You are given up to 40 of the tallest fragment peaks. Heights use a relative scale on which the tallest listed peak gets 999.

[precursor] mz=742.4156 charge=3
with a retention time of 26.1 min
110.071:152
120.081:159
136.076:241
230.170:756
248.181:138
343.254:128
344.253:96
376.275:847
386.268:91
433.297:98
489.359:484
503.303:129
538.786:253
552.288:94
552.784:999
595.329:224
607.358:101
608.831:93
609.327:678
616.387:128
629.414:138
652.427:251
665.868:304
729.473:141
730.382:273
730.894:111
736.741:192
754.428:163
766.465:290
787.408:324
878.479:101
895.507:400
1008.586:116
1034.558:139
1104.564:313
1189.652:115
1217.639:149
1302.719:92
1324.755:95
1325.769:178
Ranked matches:
  [TMT6plex]-RPGSQYGELIENYIK[TMT6plex]	99%
Mods: a TMT 6/10/11-plex tag on the N-terminus and a TMT 6/10/11-plex tag on K15; Error: -0.4 ppm; Intensity explained: 71%
Ions assigned:
y1+ 376.275
y2+ 489.359
y3+ 652.427
y4+ 766.465
y5+ 895.507
y6+ 1008.586
b1+ 386.268
b8+ 1104.564
b8++ 552.784
b9+ 1217.639
b9++ 609.327
b10++ 665.868
b11++ 730.382
b12++ 787.408
y5-NH3+ 878.479
a9+ 1189.652
prec-NH3+++ 736.741
imm. Y 136.076
intact tag 230.170

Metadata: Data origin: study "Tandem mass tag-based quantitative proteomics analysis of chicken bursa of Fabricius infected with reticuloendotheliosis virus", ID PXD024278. The material is from Gallus gallus. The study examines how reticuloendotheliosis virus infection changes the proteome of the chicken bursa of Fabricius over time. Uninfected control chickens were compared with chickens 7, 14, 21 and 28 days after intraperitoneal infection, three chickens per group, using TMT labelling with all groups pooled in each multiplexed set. Sample details: strain: specific-pathogen-free chicken; material: bursa of Fabricius; fraction: 5. The digesting enzyme was trypsin. Acquired on Q Exactive Plus with HCD.